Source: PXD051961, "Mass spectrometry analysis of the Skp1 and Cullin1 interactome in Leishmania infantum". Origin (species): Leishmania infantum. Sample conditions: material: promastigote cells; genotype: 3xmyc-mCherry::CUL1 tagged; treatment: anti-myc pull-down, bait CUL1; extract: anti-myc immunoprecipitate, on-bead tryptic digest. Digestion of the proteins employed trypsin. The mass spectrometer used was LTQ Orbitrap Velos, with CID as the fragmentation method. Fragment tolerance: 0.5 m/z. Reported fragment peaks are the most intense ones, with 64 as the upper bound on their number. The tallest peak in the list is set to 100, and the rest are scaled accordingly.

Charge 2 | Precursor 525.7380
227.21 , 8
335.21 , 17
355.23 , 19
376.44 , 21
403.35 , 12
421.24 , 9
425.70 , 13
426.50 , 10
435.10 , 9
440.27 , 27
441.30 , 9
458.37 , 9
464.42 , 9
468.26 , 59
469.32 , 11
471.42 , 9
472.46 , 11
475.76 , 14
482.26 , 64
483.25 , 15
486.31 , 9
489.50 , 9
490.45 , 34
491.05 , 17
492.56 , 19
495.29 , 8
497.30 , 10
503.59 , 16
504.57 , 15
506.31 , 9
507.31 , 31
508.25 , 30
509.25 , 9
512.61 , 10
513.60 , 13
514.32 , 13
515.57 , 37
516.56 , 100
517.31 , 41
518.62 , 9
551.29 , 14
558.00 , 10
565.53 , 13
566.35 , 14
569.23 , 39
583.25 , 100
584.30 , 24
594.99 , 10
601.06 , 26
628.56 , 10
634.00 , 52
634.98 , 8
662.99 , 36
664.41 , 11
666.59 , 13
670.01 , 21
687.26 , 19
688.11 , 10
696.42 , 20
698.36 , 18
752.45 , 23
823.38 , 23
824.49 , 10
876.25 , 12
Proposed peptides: {"(pyro)-QAGDITFC(cam)R": 0.99}
Modifications: cyclisation to pyroglutamate on the N-terminus and carbamidomethylation on C8 | Elemental formula: C44H67N13O15S | Error: +1.3 ppm | Protein match: RGG-containing_protein_2_-_putative (LINF_330007800, A0A6L0XML8) | Protein's organism: Leishmania infantum | Observed mass: 1049.461 Da | Order not fixed by the main ion series: Q1-D4, C8-R9
Assignments: y2 = 335.21 | b4 = 355.23 | b5 = 468.26 | b5 iso1 = 469.32 | y3 = 482.26 | y3 iso1 = 483.25 | precursor-H2O(2+) = 516.56 | b6-H2O = 551.29 | b6 = 569.23 | y4 = 583.25 | y4 iso1 = 584.30 | y5 = 696.42 | b7-H2O = 698.36